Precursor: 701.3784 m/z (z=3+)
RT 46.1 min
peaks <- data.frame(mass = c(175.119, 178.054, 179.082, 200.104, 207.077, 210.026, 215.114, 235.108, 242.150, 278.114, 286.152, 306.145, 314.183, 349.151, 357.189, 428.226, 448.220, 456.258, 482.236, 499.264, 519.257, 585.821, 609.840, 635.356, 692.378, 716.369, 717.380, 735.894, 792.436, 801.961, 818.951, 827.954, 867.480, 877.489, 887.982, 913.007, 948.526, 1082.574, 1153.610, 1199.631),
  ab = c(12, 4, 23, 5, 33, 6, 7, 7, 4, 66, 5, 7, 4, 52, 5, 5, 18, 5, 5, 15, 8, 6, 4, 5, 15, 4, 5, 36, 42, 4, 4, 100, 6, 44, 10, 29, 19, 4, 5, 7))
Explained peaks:
175.12,y1 +R
585.82,y10^2
635.36,y11^2 +V
692.38,y12^2 +N
735.89,y13^2 +S
792.44,y14^2 +L
827.95,y15^2 +A
877.49,y16^2 +V
913.01,y17^2 +A
948.53,y18^2 +A
207.08,b1 +(carb)-Y
278.11,b2 +A
349.15,b3 +A
448.22,b4 +V
519.26,b5 +A
867.48,y7-17
1082.57,y9-17
1153.61,y10-17
818.95,y15-18^2
179.08,a1
242.15,internal QL
First choice: (carb)-YAAVALSNVATNPNRTQLR
Confidence in the match: high
Mods: carbamylation on the N-terminus
Elemental formula: C89H148N30O29
Precursor mass error: +5.0 ppm
Explained intensity: 82%
Bond coverage: 10 of 18
Neutral mass: 2101.113 Da
Stretches of unproven order: A10-L18

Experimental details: This one is from Candidatus Nitrospira inopinata. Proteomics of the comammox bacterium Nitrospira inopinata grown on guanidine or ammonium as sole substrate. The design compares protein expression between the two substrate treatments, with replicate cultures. For digestion, trypsin was used. Mass spectrometer: Q Exactive HF. Fragmentation method: HCD.